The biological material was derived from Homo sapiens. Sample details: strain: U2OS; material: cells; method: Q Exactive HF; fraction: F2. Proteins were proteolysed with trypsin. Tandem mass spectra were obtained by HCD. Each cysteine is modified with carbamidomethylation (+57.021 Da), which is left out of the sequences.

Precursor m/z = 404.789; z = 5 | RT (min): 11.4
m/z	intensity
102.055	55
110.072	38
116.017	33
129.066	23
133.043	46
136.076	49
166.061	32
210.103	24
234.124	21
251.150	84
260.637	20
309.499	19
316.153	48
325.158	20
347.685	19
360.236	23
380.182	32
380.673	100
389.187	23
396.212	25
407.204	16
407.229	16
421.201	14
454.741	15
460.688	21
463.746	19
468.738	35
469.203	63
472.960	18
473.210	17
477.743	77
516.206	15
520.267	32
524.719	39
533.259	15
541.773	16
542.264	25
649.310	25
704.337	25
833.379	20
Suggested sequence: IHTGERPYECQECGRK (99%)
Modifications: only the fixed ones; Chemical formula: C82H130N28O28S2; Monoisotopic mass: 2018.9051 Da; Explained intensity: 73%
Peak identities:
102.055	55	Imm-E
110.072	38	Imm-H
116.017	33	unknown
129.066	23	unknown
133.043	46	Imm-C(cam)
136.076	49	Imm-Y
166.061	32	unknown
210.103	24	unknown
234.124	21	unknown
251.150	84	b2+
260.637	20	y4++
309.499	19	unknown
316.153	48	y5-H2O++
325.158	20	y5++
347.685	19	b6++
360.236	23	y3+
380.182	32	y6-H2O++
380.673	100	y6-NH3++
389.187	23	y6++
396.212	25	b7++
407.204	16	unknown
407.229	16	unknown
421.201	14	unknown
454.741	15	unknown
460.688	21	y7-NH3++
463.746	19	unknown
468.738	35	b8-H2O++
469.203	63	y7++
472.960	18	unknown
473.210	17	unknown
477.743	77	b8++
516.206	15	unknown
520.267	32	y4+
524.719	39	y8-H2O++
533.259	15	b9-H2O++
541.773	16	unknown
542.264	25	b9++
649.310	25	y5+
704.337	25	unknown
833.379	20	unknown